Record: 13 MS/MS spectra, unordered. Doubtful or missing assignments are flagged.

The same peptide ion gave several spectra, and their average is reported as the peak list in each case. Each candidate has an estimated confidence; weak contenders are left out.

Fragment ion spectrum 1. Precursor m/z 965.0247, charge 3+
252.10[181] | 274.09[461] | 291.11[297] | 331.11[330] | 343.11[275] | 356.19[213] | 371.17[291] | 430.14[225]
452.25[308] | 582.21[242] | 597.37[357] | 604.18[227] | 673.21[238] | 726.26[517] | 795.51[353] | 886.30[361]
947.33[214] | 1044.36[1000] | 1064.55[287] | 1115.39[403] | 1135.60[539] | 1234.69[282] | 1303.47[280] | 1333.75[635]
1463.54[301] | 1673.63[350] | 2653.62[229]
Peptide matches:
* [+42.0106]-AC[+57.0215]C[+57.0215]STSFC[+57.0215]GFPIC[+57.0215]STAGTC[+57.0215]GSSC[+57.0215]C[+57.0215]R: 90%
Assignments:
  274.09 b2
  371.17 int. PIC[+57.0215]
  582.21 y4
  604.18 b5-H2O
  726.26 y6
  886.30 y7
  1044.36 y9
  1115.39 y10
  1303.47 y12
  1463.54 y13
  1673.63 y15

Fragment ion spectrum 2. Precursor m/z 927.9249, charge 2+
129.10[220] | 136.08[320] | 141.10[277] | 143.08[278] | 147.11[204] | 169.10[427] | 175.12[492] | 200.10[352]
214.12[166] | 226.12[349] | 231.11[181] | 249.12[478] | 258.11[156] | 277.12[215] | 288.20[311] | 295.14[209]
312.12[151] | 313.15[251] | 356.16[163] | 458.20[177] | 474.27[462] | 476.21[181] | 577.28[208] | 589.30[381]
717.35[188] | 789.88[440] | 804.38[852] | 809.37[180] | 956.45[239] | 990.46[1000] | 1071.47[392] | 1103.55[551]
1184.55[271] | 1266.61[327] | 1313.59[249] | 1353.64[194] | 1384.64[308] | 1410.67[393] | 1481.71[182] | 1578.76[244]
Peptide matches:
* AAAQEAEIDFTMSDIDK: 99%
Assignments:
  129.10 y1-H2O
  143.08 b2
  147.11 y1
  214.12 b3
  577.28 y5
  809.37 y7
  956.45 y8
  1071.47 y9
  1184.55 y10
  1313.59 y11
  1384.64 y12

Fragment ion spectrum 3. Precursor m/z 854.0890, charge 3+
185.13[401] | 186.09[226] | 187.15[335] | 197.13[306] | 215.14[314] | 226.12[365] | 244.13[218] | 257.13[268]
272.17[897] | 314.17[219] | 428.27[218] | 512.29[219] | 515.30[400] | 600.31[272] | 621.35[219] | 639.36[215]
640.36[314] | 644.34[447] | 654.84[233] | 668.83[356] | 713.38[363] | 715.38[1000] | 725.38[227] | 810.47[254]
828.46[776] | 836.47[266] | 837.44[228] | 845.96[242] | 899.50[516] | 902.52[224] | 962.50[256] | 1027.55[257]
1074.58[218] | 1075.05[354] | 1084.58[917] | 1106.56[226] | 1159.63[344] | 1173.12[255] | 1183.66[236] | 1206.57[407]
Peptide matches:
* AIDTAQIYDN[+0.9840]EAAVGQAIAESGVPR: 99%
Assignments:
  185.13 b2
  186.09 int. GQ
  197.13 int. VP
  226.12 int. SGV-H2O
  244.13 int. SGV
  257.13 int. GQA
  272.17 y2
  314.17 int. IAE
  428.27 y4
  515.30 y5
  600.31 b6
  644.34 y6
  713.38 b7
  715.38 y7
  828.46 y8
  899.50 y9
  1027.55 y10
  1084.58 y11
  1183.66 y12

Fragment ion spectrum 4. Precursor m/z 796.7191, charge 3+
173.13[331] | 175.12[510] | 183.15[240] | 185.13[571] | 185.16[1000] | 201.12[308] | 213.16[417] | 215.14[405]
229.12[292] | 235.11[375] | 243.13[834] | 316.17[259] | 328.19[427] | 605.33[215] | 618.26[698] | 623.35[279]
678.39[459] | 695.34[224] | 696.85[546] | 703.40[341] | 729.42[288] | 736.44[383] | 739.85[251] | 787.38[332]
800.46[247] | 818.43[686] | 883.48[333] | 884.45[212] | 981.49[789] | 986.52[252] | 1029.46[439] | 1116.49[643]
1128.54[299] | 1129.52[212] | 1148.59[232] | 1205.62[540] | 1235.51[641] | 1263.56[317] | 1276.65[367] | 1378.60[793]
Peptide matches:
* ALSHTLLM[+15.9949]FDN[+0.9840]FYDVEEKAK: 90%
Assignments:
  185.13 b2
  201.12 y2-NH3
  623.35 b6
  695.34 b12-H2O(2+)
  703.40 y6
  736.44 b7
  818.43 y7
  883.48 b8
  981.49 y8

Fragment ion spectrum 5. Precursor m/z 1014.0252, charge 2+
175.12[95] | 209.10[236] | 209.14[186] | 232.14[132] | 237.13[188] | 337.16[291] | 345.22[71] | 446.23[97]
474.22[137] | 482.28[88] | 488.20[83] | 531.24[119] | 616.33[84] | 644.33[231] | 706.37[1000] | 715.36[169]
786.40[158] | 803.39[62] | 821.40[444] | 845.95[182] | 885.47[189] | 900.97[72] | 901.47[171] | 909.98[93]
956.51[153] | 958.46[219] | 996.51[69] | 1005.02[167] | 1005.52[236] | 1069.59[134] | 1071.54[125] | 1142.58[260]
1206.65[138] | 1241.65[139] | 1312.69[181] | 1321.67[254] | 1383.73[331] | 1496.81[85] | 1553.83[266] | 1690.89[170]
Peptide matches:
* AHQHGIAAVALHN[+0.9840]SHHIGR: 99%
Assignments:
  175.12 y1
  209.10 b2
  232.14 y2
  337.16 b3
  345.22 y3
  446.23 a4
  474.22 b4
  482.28 y4
  531.24 b5
  616.33 a6
  644.33 b6
  706.37 y6
  715.36 b7
  786.40 b8
  803.39 y7-H2O
  821.40 y7
  845.95 y16(2+)
  885.47 b9
  900.97 y17-H2O(2+)
  901.47 y17-NH3(2+)
  909.98 y17(2+)
  956.51 b10
  958.46 y8
  1005.02 p-H2O(2+)
  1005.52 p-NH3(2+)
  1069.59 b11
  1071.54 y9
  1142.58 y10
  1206.65 b12
  1241.65 y11
  1312.69 y12
  1321.67 b13
  1383.73 y13
  1496.81 y14
  1553.83 y15
  1690.89 y16

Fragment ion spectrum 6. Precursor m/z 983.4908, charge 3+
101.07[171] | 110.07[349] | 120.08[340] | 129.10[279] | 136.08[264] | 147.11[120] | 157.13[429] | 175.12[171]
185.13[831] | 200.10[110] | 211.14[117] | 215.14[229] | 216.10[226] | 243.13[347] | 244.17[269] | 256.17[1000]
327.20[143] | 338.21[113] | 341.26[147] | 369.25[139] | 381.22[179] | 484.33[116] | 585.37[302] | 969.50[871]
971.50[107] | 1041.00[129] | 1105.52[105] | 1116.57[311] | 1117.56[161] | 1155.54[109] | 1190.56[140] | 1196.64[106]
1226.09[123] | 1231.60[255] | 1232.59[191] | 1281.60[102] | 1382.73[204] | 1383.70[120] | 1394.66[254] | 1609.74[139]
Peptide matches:
* ALALQ[+0.9840]AAVEGC[+57.0215]VNHMWTISC[+57.0215]LQLHPK: 45%
* ALALQAAVEGC[+57.0215]VN[+0.9840]HMWTISC[+57.0215]LQLHPK: 40%
Assignments under the best match:
  101.07 Q immonium
  110.07 H immonium
  129.10 y1-H2O
  147.11 y1
  157.13 a2
  185.13 b2
  215.14 int. TI
  243.13 int. LQ[+0.9840]
  244.17 y2
  256.17 b3
  341.26 a4
  369.25 b4
  381.22 y3
  1041.00 y17(2+)
  1105.52 y18(2+)
  1155.54 b21-NH3(2+)
  1190.56 y20(2+)
  1196.64 y10
  1226.09 y21(2+)
  1281.60 b13-NH3
  1382.73 y11

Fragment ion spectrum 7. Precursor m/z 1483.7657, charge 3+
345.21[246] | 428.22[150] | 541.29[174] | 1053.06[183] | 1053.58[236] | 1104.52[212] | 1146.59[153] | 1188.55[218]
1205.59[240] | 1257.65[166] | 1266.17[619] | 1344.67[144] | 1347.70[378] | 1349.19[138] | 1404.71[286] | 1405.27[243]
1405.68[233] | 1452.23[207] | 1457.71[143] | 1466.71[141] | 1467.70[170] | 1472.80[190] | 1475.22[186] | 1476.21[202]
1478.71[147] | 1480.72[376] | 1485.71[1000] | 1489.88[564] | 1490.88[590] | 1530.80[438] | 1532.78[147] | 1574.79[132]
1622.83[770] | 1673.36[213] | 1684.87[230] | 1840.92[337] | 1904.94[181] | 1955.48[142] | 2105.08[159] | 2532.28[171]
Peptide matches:
* AIENLTQGNYTPSPGVIYPTLDFLQEQSLITIREEEGGKK: 60%
* something else: 40%
Assignments:
  428.22 b4
  541.29 b5
  1053.06 y18(2+)
  1104.52 b10
  1146.59 y10
  1188.55 b11-NH3
  1205.59 b11
  1257.65 y22-NH3(2+)
  1266.17 y22(2+)
  1347.70 y23(2+)
  1530.80 y27(2+)
  1622.83 y29(2+)
  1673.36 y30(2+)
  2105.08 y18

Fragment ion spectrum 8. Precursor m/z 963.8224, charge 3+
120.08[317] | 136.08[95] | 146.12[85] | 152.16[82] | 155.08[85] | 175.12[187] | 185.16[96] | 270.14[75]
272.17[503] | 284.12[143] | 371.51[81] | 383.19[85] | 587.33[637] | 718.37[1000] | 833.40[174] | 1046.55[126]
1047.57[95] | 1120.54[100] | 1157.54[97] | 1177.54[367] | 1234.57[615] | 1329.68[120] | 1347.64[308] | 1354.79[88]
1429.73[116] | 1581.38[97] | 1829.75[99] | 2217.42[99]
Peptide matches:
* AIATSIN[+0.9840]LFDPDAVILGGGVMDMPAFPR: 90%
Assignments:
  120.08 F immonium
  175.12 y1
  272.17 y2
  284.12 int. PDA
  383.19 int. PDAV
  587.33 y5
  718.37 y6
  833.40 y7
  1120.54 y10
  1177.54 y11
  1234.57 y12
  1329.68 y13-H2O
  1347.64 y13
  1429.73 b14

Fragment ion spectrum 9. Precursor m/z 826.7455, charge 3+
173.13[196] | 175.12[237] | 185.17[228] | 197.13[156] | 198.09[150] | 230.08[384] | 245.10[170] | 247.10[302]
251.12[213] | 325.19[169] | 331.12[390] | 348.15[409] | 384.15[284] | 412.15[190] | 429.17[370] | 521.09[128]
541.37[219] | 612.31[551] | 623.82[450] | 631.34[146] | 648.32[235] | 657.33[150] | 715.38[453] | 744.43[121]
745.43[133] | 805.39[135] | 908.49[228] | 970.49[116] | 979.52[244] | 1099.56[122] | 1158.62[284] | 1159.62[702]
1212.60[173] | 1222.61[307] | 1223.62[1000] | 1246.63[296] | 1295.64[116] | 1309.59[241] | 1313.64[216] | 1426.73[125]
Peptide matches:
* AGSATVRPTEGAGGTLGSLGGFSVTNN: 60%
* something else: 40%
Assignments:
  198.09 b3-H2O
  230.08 y2-NH3
  247.10 y2
  331.12 y3-NH3
  348.15 y3
  648.32 b15-H2O(2+)
  657.33 b15(2+)
  970.49 b10
  1212.60 b14
  1295.64 b15-H2O
  1313.64 b15
  1426.73 b16

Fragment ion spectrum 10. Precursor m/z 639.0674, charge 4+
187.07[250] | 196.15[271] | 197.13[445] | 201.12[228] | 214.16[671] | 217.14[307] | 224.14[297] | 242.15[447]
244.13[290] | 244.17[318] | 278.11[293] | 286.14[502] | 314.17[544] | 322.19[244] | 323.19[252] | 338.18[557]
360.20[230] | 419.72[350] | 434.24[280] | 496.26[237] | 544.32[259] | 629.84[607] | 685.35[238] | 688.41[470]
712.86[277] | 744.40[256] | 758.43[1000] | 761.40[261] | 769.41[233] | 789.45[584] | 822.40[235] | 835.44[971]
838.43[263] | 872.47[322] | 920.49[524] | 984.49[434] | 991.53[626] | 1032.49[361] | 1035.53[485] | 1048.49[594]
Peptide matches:
* AKQDLEMEALTFKPEEWGM[+15.9949]KR: 90%
Assignments:
  685.35 b6
  712.86 y11(2+)
  769.41 y12(2+)
  822.40 y6
  984.49 y8-CH4SO
  1048.49 y8

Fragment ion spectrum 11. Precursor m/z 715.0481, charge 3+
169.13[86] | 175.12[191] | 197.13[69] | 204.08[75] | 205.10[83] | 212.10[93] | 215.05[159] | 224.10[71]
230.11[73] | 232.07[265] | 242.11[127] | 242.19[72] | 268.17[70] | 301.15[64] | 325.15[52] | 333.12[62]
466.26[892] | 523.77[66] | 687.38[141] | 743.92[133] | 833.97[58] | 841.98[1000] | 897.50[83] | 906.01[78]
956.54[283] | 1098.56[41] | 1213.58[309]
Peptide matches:
* AC[+57.0215]TQPVLGIC[+57.0215]LGMQLLGRR: 90%
Assignments:
  169.13 int. PV-CO
  175.12 y1
  197.13 int. PV
  204.08 a2
  212.10 int. TQ-H2O
  230.11 int. TQ
  232.07 b2
  333.12 b3
  687.38 y12(2+)
  743.92 y13(2+)
  841.98 y15(2+)
  897.50 y16-NH3(2+)
  906.01 y16(2+)
  956.54 y17(2+)

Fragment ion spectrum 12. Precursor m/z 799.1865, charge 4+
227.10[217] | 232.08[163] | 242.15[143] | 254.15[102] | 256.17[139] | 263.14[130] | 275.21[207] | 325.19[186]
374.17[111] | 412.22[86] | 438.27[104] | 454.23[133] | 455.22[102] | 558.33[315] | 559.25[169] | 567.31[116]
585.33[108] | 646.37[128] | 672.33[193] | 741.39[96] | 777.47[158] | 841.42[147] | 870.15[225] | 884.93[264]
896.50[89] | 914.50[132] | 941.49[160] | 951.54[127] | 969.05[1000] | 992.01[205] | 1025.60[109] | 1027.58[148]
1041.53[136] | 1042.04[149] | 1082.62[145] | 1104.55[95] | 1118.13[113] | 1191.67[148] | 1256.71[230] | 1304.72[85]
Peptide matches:
* AALESLPEFAN[+0.9840]LPVEELITKLDQLPADKK: 90%
Assignments:
  227.10 int. PE
  242.15 int. QL
  256.17 b3
  275.21 y2
  374.17 int. PEF
  412.22 int. PADK
  454.23 b5-H2O
  455.22 int. PVEE
  558.33 y5
  567.31 b6-H2O
  585.33 b6
  646.37 y17(3+)
  914.50 y8
  969.05 y17(2+)
  1025.60 y18(2+)
  1027.58 y9

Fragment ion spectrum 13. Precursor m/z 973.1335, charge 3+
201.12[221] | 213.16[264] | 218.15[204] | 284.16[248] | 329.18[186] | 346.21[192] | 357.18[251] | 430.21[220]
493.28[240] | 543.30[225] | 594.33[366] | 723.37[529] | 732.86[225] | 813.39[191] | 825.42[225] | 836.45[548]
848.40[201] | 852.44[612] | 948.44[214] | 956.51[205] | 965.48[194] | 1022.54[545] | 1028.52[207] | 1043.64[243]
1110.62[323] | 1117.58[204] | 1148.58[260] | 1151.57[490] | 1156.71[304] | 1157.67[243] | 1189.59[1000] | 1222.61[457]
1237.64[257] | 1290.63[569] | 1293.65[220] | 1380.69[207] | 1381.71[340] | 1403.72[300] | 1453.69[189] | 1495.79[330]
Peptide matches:
* AKELC[+57.0215]HLPDLTADC[+57.0215]AAEWLETFQAK: 99%
Assignments:
  201.12 y2-NH3
  218.15 y2
  329.18 b3
  346.21 y3
  493.28 y4
  594.33 y5
  723.37 y6
  732.86 b13(2+)
  836.45 y7
  848.40 b15(2+)
  852.44 b7
  948.44 b17(2+)
  1022.54 y8
  1151.57 y9
  1222.61 y10
  1293.65 y11
  1453.69 y12

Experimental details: The sample under study is from Escherichia coli. The peptide ions were fragmented by HCD.